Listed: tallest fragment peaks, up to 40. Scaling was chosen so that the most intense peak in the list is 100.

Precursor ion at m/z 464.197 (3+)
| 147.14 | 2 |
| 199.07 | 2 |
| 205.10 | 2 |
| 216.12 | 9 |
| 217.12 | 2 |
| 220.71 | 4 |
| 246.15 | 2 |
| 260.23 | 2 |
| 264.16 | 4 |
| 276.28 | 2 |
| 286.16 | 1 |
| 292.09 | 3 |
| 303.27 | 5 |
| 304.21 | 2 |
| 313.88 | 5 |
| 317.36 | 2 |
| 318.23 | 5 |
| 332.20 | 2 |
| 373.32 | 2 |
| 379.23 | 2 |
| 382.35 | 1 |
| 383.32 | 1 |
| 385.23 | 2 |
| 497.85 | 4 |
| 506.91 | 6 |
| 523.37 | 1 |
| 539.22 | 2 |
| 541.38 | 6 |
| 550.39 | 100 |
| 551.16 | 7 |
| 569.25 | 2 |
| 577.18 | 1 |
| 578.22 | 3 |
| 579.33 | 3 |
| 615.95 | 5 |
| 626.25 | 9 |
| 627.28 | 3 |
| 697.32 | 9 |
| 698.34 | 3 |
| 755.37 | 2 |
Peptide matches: {"C(+57.02)MSESVAGEHGAR": "confident"}
Mods: carbamidomethylation on C1 | Monoisotopic mass: 1389.5765 Da | Intensity explained: 69% | Bond coverage: 7 of 12 | Neutral mass: 1389.569 Da | Order taken from the database: E4-V6, G8-E9, G11-R13
Peak labels:
| 147.14 | 2 | = ?
| 199.07 | 2 | = ?
| 205.10 | 2 | = ?
| 216.12 | 9 | = ?
| 217.12 | 2 | = ?
| 220.71 | 4 | = y4++
| 246.15 | 2 | = ?
| 260.23 | 2 | = ?
| 264.16 | 4 | = a2
| 276.28 | 2 | = ?
| 286.16 | 1 | = ?
| 292.09 | 3 | = b2
| 303.27 | 5 | = y3
| 304.21 | 2 | = ?
| 313.88 | 5 | = y6++
| 317.36 | 2 | = ?
| 318.23 | 5 | = ?
| 332.20 | 2 | = ?
| 373.32 | 2 | = ?
| 379.23 | 2 | = b3
| 382.35 | 1 | = ?
| 383.32 | 1 | = ?
| 385.23 | 2 | = ?
| 497.85 | 4 | = ?
| 506.91 | 6 | = y10++
| 523.37 | 1 | = ?
| 539.22 | 2 | = ?
| 541.38 | 6 | = ?
| 550.39 | 100 | = y11++
| 551.16 | 7 | = ?
| 569.25 | 2 | = ?
| 577.18 | 1 | = ?
| 578.22 | 3 | = ?
| 579.33 | 3 | = ?
| 615.95 | 5 | = y12++
| 626.25 | 9 | = y6
| 627.28 | 3 | = y6 iso1
| 697.32 | 9 | = y7
| 698.34 | 3 | = y7 iso1
| 755.37 | 2 | = ?

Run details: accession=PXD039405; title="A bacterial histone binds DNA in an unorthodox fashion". Protease used: trypsin. Dissociation method: CID. MS2 resolution: low (0.5 m/z tolerance).